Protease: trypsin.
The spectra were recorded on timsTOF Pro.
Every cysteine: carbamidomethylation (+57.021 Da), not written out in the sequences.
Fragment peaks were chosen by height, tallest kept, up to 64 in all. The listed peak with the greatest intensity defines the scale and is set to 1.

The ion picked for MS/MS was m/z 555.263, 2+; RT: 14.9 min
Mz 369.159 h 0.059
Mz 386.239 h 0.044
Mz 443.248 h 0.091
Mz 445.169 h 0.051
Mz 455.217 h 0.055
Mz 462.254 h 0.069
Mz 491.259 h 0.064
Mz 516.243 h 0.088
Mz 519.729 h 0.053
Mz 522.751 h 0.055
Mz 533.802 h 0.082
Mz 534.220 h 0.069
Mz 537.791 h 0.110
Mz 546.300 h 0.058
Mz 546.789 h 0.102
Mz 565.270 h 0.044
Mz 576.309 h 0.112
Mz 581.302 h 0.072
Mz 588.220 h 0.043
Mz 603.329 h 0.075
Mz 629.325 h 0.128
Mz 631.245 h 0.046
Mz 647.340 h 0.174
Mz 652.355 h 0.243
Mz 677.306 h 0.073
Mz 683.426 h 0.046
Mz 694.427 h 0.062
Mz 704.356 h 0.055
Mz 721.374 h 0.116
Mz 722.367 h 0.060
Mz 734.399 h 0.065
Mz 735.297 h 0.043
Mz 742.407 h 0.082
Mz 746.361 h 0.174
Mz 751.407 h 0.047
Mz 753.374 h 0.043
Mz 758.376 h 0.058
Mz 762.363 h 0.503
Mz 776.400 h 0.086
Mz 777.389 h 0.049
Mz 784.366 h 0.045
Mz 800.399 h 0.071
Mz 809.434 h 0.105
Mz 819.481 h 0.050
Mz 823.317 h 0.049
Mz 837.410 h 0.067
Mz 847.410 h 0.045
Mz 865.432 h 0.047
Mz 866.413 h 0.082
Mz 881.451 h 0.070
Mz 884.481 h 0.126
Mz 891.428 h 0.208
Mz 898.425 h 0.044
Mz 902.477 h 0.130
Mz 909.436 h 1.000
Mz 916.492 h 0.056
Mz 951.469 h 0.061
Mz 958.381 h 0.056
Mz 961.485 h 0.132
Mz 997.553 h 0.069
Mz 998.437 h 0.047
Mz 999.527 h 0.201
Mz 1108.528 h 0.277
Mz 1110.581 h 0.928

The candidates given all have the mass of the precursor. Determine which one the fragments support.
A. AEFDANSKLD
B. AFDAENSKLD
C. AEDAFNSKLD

Final answer: A, AEFDANSKLD. Tally of matched b and y ions: 8 for A, 4 for B and 6 for C.

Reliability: confident
Explained peaks:
- y4+, 462.254
- y5+ +N, 576.309
- y6+ +A, 647.340
- y7+ +D, 762.363
- y8+ +F, 909.436
- y8++, 455.217
- b5+, 534.220
- b7+ +NS, 735.297
- y6-H2O+, 629.325
- y8-H2O+, 891.428
- b4-H2O+, 445.169
- b6-NH3+, 631.245